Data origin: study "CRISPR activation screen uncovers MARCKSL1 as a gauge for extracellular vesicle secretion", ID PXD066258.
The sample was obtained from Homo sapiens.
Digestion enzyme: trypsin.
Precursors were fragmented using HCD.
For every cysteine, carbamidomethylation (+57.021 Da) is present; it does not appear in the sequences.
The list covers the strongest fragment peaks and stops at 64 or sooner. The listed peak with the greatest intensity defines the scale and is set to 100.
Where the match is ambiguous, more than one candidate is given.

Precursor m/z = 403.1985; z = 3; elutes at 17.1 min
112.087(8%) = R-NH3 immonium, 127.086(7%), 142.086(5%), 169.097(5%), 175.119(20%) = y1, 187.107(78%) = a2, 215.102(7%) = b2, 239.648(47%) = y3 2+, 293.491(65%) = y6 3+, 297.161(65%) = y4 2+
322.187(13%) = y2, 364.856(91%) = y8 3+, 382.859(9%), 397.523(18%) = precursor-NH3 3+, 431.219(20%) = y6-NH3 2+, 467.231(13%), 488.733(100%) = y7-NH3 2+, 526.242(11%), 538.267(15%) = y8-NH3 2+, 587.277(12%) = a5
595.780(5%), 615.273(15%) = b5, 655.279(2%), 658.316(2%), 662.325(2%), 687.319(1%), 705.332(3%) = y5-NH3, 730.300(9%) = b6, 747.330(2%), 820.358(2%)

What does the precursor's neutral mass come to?
The expression (m/z − 1.00728) × 3 evaluates to 1206.574 Da.

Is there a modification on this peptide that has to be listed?
No, none.

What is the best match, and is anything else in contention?
1. DVDREDRFR | 99%